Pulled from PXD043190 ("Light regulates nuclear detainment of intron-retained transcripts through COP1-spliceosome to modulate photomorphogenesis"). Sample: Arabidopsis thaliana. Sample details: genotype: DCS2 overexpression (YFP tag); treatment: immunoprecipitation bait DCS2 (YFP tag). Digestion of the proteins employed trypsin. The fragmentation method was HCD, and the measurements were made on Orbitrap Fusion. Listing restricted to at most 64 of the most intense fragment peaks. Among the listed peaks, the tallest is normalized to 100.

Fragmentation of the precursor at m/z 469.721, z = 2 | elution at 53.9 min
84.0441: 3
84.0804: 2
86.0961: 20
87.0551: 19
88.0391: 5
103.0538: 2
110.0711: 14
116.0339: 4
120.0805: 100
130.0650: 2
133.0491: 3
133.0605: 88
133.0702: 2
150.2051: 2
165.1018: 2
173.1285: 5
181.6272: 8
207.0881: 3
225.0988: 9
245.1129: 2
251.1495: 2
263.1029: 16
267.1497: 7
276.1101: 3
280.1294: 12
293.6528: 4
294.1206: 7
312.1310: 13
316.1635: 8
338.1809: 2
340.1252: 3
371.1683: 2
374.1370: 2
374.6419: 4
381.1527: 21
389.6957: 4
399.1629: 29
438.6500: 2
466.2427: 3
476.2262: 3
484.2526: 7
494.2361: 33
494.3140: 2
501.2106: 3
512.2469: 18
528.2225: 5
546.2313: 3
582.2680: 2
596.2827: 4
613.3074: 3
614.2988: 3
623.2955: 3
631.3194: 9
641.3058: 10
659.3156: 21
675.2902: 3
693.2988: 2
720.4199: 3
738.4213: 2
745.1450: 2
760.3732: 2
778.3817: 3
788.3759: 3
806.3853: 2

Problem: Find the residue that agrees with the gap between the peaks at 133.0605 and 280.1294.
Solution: The separation is 147.0689, consistent with phenylalanine (F) at residue mass 147.0684.

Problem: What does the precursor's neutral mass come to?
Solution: Multiplying (m/z − 1.00728) by 2 gives a neutral mass of 937.427 Da.

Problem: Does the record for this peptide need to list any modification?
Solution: No.

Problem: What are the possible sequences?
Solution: SSHSIFFN [98%]

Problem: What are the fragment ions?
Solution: 86.0961 (imm. L/I), 87.0551 (imm. N), 110.0711 (imm. H), 116.0339 (y1-NH3), 120.0805 (imm. F), 133.0605 (y1), 207.0881 (internal SH-H2O), 225.0988 (internal SH), 263.1029 (y2-NH3), 280.1294 (y2), 294.1206 (b3-H2O), 312.1310 (b3), 338.1809 (internal HSI), 371.1683 (a4), 381.1527 (b4-H2O), 399.1629 (b4), 484.2526 (a5), 494.2361 (b5-H2O), 512.2469 (b5), 631.3194 (a6), 641.3058 (b6-H2O), 659.3156 (b6), 788.3759 (b7-H2O), 806.3853 (b7)

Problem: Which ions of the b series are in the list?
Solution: b3, b4, b5, b6 and b7.